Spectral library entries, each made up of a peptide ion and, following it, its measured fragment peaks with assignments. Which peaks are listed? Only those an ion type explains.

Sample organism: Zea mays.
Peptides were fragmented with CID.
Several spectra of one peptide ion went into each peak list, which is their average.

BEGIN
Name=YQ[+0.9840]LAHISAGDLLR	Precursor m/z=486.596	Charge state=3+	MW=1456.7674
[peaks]
288.196 (781) "y2"; 293.110 (1051) "b2"; 401.283 (2430) "y3"; 435.263 (398) "internal LAHI"; 451.225 (329) "internal Q[+0.9840]LAH"
491.267 (3821) "y9++"; 526.785 (1571) "y10++"; 573.320 (2301) "y5"; 583.328 (3257) "y11++"; 614.292 (1210) "b5"
615.285 (646) "b5 13C"; 638.845 (1749) "y12-H2O++"; 639.347 (2006) "y12-NH3++"; 644.370 (1292) "y6"; 647.845 (4629) "y12++"
731.392 (10000) "y7"; 826.469 (439) "y8-H2O"; 844.476 (6797) "y8"
END
Confidence: confident

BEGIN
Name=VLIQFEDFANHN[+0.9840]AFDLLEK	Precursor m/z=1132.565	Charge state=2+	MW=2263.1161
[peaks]
213.155 (5278) "b2"; 258.139 (5729) "y2-H2O"; 276.152 (1459) "y2"; 389.232 (2536) "y3"; 454.290 (2536) "b4"
502.316 (8144) "y4"; 573.364 (2888) "a5"; 601.360 (2269) "b5"; 617.347 (4357) "y5"; 730.399 (4087) "b6"
764.409 (3863) "y6"; 824.387 (2139) "b14++"; 827.420 (1840) "b7-H2O"; 835.441 (9805) "y7"; 845.433 (3249) "b7"
881.894 (2137) "b15++"; 896.880 (2944) "y15-H2O++"; 905.924 (2614) "y15++"; 950.474 (10000) "y8"; 961.417 (4079) "y16-NH3++"
964.499 (1375) "a8"; 969.947 (2377) "y16++"; 992.489 (1058) "b8"; 1026.469 (4285) "y17++"; 1026.981 (6116) "y17++ 13C"
1063.539 (1739) "b9"; 1087.528 (3018) "y9"; 1088.531 (3395) "y9 13C"; 1123.542 (783) "precursor-H2O++"; 1124.042 (8433) "precursor-NH3++"
1201.572 (4700) "y10"; 1429.669 (1379) "b12"
END
Confidence: confident

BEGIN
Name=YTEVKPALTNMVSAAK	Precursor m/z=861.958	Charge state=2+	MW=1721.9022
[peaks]
247.103 (647) "b2-H2O"; 265.113 (632) "b2"; 330.159 (511) "internal TEV"; 357.206 (498) "internal EVK"; 376.144 (2663) "b3-H2O"
376.213 (1123) "y4"; 394.154 (4875) "b3"; 465.226 (2106) "a4"; 475.210 (588) "b4-H2O"; 475.278 (456) "y5"
493.220 (5023) "b4"; 551.791 (537) "y11++"; 559.287 (402) "b10++"; 615.837 (1908) "y12++"; 621.314 (2744) "b5"
628.304 (432) "internal PALTNM"; 665.371 (1510) "y13++"; 708.854 (510) "b13-H2O++"; 718.363 (851) "b6"; 720.361 (691) "y7"
729.891 (1371) "y14++"; 744.370 (404) "b14-H2O++"; 780.414 (938) "y15++"; 788.896 (350) "b15++"; 789.401 (654) "b7"
821.408 (1229) "y8"; 852.941 (1386) "precursor-H2O++"; 853.441 (1841) "precursor-NH3++"; 902.486 (669) "b8"; 934.488 (627) "y9"
1003.534 (358) "b9"; 1005.526 (832) "y10"; 1102.577 (10000) "y11"; 1117.576 (381) "b10"; 1230.672 (1478) "y12"
1329.737 (291) "y13"
END
Confidence: confident